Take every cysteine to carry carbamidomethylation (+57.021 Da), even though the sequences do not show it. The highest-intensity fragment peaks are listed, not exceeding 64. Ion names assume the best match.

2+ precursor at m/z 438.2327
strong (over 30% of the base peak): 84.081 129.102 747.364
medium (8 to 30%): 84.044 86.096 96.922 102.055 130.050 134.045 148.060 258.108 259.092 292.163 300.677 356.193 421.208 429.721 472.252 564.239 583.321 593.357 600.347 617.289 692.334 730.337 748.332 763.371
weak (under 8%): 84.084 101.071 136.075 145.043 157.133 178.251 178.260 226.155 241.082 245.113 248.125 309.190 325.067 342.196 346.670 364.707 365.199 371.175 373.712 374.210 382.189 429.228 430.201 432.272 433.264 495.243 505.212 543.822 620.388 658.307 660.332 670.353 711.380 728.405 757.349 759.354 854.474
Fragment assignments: y1 +E at 148.060 | y5 at 660.332 | y6 +S at 747.364 | b5 at 600.347 | b5++ at 300.677 | b6 +Q at 728.405 | b6++ at 364.707 | y1-H2O at 130.050 | y2-H2O at 258.108 | y2-NH3 at 259.092 | y6-NH3 at 730.337 | b5-NH3 at 583.321 | b5-NH3++ at 292.163 | b6-NH3 at 711.380 | b6-NH3++ at 356.193 | precursor-H2O++ at 429.228 | precursor-NH3++ at 429.721 | internal SRLD at 472.252 | imm E-H2O at 84.044 | imm K-NH3 at 84.081 | imm L/I at 86.096 | imm Q at 101.071 | imm E at 102.055
Putative peptide: KSRLDQE, probability 99%
Mods: none
Monoisotopic mass: 874.4508 Da
Precursor error: +0.0 ppm
Cleavages seen: 4 of 6
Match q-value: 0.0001
Observed mass: 874.451 Da

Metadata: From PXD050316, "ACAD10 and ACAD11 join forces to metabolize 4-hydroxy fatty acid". This sample is of Homo sapiens origin. Recorded for this sample: material: cell lysate affinity pull-down; extract: anti-HA pull-down. The digestion used Glu-C. The mass spectrometer used was Orbitrap Fusion Lumos, with HCD as the fragmentation method.